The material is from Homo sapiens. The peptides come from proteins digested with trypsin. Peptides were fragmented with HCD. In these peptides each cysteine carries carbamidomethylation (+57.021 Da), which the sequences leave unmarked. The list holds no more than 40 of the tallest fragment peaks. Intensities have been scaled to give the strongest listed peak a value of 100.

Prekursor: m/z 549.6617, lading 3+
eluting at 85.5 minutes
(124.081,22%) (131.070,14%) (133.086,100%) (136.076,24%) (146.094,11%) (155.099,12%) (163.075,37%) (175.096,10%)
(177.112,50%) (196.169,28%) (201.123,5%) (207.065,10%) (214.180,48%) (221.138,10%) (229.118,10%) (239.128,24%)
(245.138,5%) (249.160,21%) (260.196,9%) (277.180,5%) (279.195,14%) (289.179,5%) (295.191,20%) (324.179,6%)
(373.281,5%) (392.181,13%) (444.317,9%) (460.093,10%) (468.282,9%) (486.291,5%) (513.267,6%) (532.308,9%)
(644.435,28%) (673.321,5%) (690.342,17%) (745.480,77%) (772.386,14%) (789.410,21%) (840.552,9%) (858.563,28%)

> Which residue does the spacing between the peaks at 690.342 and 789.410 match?
Taking the difference yields 99.068, in agreement with valine (V), residue mass 99.068.

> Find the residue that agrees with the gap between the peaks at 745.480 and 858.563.
The spacing comes out at 113.083. That corresponds to leucine or isoleucine (L/I), residue mass 113.084.

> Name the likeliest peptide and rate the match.
LYDIANVLTSLALIK
Assignment confidence: confident

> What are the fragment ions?
immonium Y 136.076
a2 249.160
y2 260.196
y3 373.281
b3 392.181
y4 444.317
y6 644.435
b6-NH3 673.321
b6 690.342
y7 745.480
b7-NH3 772.386
b7 789.410
y8-H2O 840.552
y8 858.563

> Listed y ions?
y2, y3, y4, y6, y7 and y8.

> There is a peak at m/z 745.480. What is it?
m/z 745.480 represents y7, namely the last 7 residues (TSLALIK), charge 1+.

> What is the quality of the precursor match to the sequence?
Error in ppm: -1.3 (calculated m/z 549.6624).